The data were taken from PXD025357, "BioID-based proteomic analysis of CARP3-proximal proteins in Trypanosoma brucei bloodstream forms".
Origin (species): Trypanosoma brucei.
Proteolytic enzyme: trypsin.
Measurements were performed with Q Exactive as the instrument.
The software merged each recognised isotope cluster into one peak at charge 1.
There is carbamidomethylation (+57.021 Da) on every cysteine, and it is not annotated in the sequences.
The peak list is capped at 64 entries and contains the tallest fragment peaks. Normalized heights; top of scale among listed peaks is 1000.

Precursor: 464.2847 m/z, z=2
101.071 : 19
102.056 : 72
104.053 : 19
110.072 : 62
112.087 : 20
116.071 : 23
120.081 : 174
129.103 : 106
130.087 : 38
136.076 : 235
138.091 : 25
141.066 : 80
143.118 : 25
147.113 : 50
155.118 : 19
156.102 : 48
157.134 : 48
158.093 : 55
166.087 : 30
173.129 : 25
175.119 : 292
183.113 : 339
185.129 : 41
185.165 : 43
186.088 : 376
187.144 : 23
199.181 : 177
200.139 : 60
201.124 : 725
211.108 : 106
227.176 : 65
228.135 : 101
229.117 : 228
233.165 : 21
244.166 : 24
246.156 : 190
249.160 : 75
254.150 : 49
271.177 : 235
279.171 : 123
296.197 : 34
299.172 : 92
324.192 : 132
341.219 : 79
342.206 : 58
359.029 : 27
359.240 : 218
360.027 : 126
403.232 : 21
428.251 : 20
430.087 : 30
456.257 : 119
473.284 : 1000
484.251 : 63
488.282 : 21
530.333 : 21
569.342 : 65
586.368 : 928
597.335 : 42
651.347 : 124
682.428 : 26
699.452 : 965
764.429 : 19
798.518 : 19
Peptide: EVLLNIAR
Assignment confidence: confident
Alternative assignments: none in contention
Modifications: none | Precursor error: -0.1 ppm | Share of listed intensity explained: 68% | Bond coverage: 7 of 7 | Protein match: T-complex protein 1 subunit alpha (Tb11.01.8510, Q381B0) | Organism: Trypanosoma brucei | Observed mass: 926.555 Da | Order not fixed by the main ion series: none
Peak labels: 175.119 [y1], 246.156 [y2], 359.240 [y3], 473.284 [y4], 586.368 [y5], 699.452 [y6], 798.518 [y7], 229.117 [b2], 342.206 [b3], 158.093 [y1-17], 456.257 [y4-17], 569.342 [y5-17], 682.428 [y6-17], 211.108 [b2-18], 324.192 [b3-18], 102.056 [a1], 201.124 [a2], 157.134 [internal IA-28], 185.129 [internal IA], 199.181 [internal LL-28], 200.139 [internal LN-28], 227.176 [internal LL], 228.135 [internal LN], 299.172 [internal NIA], 341.219 [internal LLN], 112.087 [imm R-17]